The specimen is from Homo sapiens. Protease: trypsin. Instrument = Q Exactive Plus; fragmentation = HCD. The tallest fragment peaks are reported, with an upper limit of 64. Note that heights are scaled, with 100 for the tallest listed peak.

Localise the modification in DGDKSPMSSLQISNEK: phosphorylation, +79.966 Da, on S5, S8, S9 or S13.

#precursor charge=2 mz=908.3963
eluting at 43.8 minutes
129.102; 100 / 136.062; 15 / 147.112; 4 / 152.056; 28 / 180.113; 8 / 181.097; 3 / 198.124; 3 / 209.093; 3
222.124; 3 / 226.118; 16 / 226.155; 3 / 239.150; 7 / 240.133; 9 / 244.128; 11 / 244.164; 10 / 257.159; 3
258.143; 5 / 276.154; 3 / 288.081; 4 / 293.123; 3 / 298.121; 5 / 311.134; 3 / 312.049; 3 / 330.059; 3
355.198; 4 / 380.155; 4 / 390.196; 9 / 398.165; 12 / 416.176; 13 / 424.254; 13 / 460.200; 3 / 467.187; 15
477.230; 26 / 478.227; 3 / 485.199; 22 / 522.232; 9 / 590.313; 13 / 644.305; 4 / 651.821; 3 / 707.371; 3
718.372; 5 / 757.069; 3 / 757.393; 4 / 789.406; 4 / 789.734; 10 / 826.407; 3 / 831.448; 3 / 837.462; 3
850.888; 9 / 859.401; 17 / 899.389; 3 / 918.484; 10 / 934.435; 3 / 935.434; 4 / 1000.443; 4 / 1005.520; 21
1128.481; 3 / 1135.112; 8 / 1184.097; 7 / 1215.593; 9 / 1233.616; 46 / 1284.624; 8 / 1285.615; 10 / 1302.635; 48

Judged by y9 at 1005.520 and y11 at 1233.616, the fit is to S5 and not to S8. Evidence: y8 at 918.484, y9 at 1005.520 and y11 at 1233.616. Fits S5. Does not fit S9. Ion(s) y4 at 477.230, y9 at 1005.520 and y11 at 1233.616: match for S5, no match for S13. Localized to S5: DGDKS(+79.97)PMSSLQISNEK.

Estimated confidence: firm
What each peak is: 147.112 y1; 276.154 y2; 390.196 y3; 477.230 y4; 590.313 y5; 718.372 y6; 831.448 y7; 918.484 y8; 1005.520 y9; 1233.616 y11; 850.888 y15^2; 288.081 b3; 416.176 b4; 129.102 y1-H2O; 258.143 y2-H2O; 460.200 y4-NH3; 1215.593 y11-H2O; 1302.635 y12-H3PO4; 651.821 y12-H3PO4^2; 398.165 b4-H2O; 485.199 b5-H3PO4; 1000.443 b10-H3PO4; 859.401 prec-H3PO4^2; 899.389 prec-H2O^2; 244.128 internal DK; 644.305 internal PMSSLQ